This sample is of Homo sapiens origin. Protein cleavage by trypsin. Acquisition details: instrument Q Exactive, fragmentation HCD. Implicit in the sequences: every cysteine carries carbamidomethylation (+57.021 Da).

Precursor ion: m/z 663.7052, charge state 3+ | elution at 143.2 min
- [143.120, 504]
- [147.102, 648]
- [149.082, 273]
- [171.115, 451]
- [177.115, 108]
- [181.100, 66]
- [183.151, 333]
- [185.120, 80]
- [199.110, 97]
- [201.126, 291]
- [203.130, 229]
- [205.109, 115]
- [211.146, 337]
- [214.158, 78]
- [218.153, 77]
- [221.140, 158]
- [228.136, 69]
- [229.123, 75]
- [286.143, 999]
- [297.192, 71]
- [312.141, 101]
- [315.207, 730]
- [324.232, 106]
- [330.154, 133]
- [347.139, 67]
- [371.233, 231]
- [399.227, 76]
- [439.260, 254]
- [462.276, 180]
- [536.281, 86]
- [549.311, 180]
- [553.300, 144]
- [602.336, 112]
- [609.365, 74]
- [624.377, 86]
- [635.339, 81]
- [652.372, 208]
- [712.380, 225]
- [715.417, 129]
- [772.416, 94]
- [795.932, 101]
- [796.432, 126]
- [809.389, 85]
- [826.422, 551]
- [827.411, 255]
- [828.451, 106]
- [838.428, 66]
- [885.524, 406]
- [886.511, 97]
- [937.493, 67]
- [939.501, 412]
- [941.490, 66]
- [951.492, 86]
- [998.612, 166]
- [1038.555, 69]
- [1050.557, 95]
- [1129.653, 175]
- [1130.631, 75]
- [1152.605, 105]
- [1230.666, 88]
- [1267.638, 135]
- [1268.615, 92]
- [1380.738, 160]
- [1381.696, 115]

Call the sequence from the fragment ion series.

Precursor m/z = 663.7052, charge = 3+, neutral mass = 1988.094 Da.

Stepping through the y ions from the C-terminus, beginning from water plus a proton (19.018):
y2 218.153: +199.135 = possibly A + K (order not shown)
y3 315.207: +97.054 = P
y4 462.276: +147.069 = F
y5 549.311: +87.035 = S
y6 712.380: +163.069 = Y
y7 826.422: +114.042 = N
y8 939.501: +113.079 = L/I
y9 1038.555: +99.054 = V
y10 1152.605: +114.050 = N
y11 1267.638: +115.033 = D
y12 1380.738: +113.100 = L/I
How far from the last y ion to MH+? 608.36 = a gap of unknown composition

b series, reading in from the N-terminus, initial value a proton (1.007):
b2 171.115: +170.108 = possibly A + V, or G + L/I (order not shown)
b3 286.143: +115.028 = D
b4 399.227: +113.084 = L/I
b6 609.365: +210.138 = possibly L/I + P (order not shown)

Reading, N- to C-terminus: <gap 170.108>DL<gap 210.138>LDNVLNYSFP<gap 199.135> (unresolved stretches are given as masses). I and L are not distinguished.

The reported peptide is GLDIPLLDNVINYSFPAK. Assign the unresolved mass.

The gap of 170.108 is GL, calculated 170.106.
The gap of 210.138 is PL, calculated 210.137.
The gap of 199.135 is AK, calculated 199.132.
The peptide's calculated mass is 1988.062 Da.

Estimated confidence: confident
Annotated peaks: 143.120 [a2], 171.115 [b2], 183.151 [int IP-CO], 201.126 [y2-NH3], 211.146 [int IP], 218.153 [y2], 228.136 [int IN], 229.123 [int LD], 286.143 [b3], 315.207 [y3], 324.232 [int IPL], 371.233 [a4], 399.227 [b4], 439.260 [int LDIP], 462.276 [y4], 549.311 [y5], 609.365 [b6], 652.372 [int PLLDNV], 712.380 [y6], 795.932 [y14++], 796.432 [y14++ iso1], 809.389 [y7-NH3], 826.422 [y7], 939.501 [y8], 1038.555 [y9], 1152.605 [y10], 1267.638 [y11], 1380.738 [y12]